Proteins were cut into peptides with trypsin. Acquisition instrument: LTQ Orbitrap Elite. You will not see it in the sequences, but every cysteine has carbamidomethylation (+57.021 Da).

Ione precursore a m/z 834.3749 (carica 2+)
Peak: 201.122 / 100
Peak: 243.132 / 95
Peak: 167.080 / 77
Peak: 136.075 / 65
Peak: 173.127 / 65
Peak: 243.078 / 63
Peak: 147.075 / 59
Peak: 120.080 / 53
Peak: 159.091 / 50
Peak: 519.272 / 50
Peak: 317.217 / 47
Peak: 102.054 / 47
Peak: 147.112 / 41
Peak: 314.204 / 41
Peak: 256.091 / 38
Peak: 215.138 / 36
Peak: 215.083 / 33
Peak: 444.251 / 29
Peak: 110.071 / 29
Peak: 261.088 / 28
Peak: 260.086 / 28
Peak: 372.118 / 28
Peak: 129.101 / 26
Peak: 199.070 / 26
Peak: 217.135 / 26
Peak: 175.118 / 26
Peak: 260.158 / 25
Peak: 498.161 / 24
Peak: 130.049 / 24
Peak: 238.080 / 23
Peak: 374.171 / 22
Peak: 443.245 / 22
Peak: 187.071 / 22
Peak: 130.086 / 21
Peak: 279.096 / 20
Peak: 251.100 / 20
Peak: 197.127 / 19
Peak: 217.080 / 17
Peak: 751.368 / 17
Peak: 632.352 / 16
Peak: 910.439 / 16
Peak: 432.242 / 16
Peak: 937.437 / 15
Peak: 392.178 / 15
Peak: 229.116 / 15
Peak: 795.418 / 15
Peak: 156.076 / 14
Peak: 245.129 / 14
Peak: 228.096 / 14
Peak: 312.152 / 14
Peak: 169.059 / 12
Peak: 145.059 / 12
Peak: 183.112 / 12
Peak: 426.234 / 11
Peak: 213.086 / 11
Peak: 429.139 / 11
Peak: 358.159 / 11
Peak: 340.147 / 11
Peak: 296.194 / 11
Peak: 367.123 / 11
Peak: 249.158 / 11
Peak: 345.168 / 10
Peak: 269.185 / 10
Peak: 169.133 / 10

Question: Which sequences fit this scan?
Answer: [Gln->pyro-Glu]-QMEGSEIDYLSDGLK
How sure: very strong, 99%

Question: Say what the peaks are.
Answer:
147.112,y1 +K
317.217,y3 +GL
432.242,y4 +D
519.272,y5 +S
632.352,y6 +L
795.418,y7 +Y
910.439,y8 +D
243.078,b2 +[Gln->pyro-Glu]-QM
372.118,b3 +E
429.139,b4 +G
129.101,y1-H2O
130.086,y1-NH3
498.161,b5-H2O
215.083,a2
260.086,int. SDG
340.147,int. EID-H2O
358.159,int. EID
392.178,int. IDY
102.054,Imm-E
136.075,Imm-Y

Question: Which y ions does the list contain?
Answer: y1, y3, y4, y5, y6, y7 and y8.

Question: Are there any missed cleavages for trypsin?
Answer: The peptide contains none.

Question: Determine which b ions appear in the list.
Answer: b2, b3 and b4.

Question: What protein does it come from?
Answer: Putative cys1 protein (CLF_106687, G7YFI6, Clonorchis sinensis), residues 925 to 939 (not unique: other genes encoding it, 1).